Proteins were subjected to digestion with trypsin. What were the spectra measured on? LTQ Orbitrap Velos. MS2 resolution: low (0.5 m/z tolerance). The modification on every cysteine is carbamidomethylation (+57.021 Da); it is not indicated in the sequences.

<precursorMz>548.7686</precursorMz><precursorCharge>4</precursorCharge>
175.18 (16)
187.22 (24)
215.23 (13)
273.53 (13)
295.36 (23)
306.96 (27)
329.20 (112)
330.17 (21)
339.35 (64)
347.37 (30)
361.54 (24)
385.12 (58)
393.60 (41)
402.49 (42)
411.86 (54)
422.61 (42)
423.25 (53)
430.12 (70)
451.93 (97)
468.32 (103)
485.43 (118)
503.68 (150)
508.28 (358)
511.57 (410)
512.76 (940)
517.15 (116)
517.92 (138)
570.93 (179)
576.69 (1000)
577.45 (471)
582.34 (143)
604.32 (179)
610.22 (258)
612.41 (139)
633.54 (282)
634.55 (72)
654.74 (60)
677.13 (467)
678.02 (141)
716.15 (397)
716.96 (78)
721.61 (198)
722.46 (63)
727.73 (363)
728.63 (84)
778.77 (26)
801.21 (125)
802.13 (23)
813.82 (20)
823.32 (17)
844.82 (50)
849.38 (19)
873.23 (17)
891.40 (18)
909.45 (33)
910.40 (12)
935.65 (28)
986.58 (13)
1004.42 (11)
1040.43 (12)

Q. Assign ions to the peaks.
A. 576.69 y9^2; 385.12 y9^3; 633.54 y10^2; 677.13 y11^2; 451.93 y11^3; 727.73 y12^2; 485.43 y12^3; 801.21 y13^2; 582.34 y15^3; 187.22 b2; 1040.43 b10; 508.28 y4-NH3; 329.20 b3-H2O; 430.12 b4-H2O; 511.57 y8^2 or b10-H2O^2

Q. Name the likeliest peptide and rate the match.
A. EGCTGSFTSIMGYLYHIKK
How sure: near certain

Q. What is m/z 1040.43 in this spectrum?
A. The peak at m/z 1040.43 comes from b10, that is, the first 10 residues (EGCTGSFTSI), charge 1+.

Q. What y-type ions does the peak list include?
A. y9, y10, y11, y12, y13 and y15.

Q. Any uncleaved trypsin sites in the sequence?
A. After K18; 1 in total.

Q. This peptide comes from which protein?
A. Zinc finger protein 512 (ZNF512, A0A8V0Y7S3), residues 266 to 284.